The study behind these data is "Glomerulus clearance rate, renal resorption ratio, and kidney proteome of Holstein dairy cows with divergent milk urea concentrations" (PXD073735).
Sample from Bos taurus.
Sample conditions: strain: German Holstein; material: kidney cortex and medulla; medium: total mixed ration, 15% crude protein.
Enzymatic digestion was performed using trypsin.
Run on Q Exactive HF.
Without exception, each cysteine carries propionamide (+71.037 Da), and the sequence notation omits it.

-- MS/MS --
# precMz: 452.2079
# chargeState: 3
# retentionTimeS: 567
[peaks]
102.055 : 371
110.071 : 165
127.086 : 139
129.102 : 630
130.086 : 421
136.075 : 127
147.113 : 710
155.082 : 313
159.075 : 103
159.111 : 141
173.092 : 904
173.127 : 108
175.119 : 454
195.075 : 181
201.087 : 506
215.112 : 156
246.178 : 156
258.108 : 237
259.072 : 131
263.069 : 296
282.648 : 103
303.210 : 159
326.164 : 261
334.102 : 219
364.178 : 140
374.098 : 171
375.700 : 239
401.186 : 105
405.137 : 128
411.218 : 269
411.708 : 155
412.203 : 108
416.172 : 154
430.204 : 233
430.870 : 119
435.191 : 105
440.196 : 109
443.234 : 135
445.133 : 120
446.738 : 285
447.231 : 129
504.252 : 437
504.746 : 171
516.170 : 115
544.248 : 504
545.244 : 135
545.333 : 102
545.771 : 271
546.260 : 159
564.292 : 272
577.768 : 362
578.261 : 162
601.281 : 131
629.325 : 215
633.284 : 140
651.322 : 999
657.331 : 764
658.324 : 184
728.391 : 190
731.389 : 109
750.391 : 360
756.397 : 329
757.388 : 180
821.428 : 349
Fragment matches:
175.119 y1
303.210 y2
564.292 y4
282.648 y4 2+
651.322 y5
326.164 y5 2+
750.391 y6
375.700 y6 2+
821.428 y7
411.218 y7 2+
446.738 y8 2+
504.252 y9 2+
577.768 y10 2+
201.087 b2
545.771 y10-CH4SO 2+
633.284 y11-H2O 2+
445.133 b4-H2O
516.170 b5-H2O
173.092 a2
258.108 DAA internal
102.055 imm(E)
Peptide: AEM[Oxidation]DAAVSSCKR
Estimated probability: 99%
Modified residues: oxidation on M3
Elemental formula: C52H91N17O21S2
Calculated monoisotopic mass: 1353.6017 Da
Precursor error: +0.1 ppm
Matched intensity: 44%
Protein's organism: Bos taurus
Neutral mass: 1353.602 Da
Order not shown by the fragments: A1-E2, S9-C10